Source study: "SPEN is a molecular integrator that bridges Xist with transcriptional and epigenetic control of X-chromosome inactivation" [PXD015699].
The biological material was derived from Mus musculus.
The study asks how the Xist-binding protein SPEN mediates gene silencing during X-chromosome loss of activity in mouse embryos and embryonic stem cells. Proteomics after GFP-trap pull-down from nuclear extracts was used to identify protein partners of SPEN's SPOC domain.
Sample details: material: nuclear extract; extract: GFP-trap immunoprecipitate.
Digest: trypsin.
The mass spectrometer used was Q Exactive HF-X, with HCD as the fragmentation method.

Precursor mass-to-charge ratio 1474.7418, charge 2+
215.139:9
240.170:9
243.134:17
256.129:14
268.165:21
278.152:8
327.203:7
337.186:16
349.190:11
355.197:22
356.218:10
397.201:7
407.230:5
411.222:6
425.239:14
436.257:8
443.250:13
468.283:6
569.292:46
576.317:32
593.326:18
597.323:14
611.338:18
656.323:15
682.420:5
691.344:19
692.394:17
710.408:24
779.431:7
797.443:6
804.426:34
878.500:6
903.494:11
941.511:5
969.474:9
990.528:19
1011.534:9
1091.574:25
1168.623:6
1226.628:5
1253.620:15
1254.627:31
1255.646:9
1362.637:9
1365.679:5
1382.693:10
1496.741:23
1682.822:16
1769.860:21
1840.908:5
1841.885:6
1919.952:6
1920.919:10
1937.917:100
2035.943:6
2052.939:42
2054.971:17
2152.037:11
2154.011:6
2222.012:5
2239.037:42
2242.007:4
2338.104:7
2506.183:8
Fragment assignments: a2 (215.14), b2 (243.13), int. SPA (256.13), int. PAV (268.17), y2 (278.15), y3 (349.19), int. SPAV (355.20), b3 (356.22), b4-18 (425.24), b4 (443.25), int. PAVSVD (569.29), y6 (576.32), b6-18 (593.33), b6 (611.34), y7 (691.34), b7-18 (692.39), b7 (710.41), b8-18 (779.43), b8 (797.44), y8 (804.43), b9-18 (878.50), y9 (903.49), y18^2 (969.47), y10 (990.53), b10 (1011.53), y11 (1091.57), y24^2 (1253.62), y12 (1254.63), y13-17 (1365.68), y13 (1382.69), y14 (1496.74), y15 (1682.82), y16 (1769.86), y18-17 (1920.92), y19-17 (2035.94), y20 (2152.04)
What it could be:
1. ELLSPAVSVDPASWNQYTSVLN[Deamidated]GGLAMK | confident, 99%
Modified residues: deamidation on N22
Chemical formula: C131H206N32O43S
Theoretical neutral mass: 2947.4637 Da
Matched intensity: 61%
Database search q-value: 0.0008
Taxon: Mus musculus
Measured neutral mass: 2947.469 Da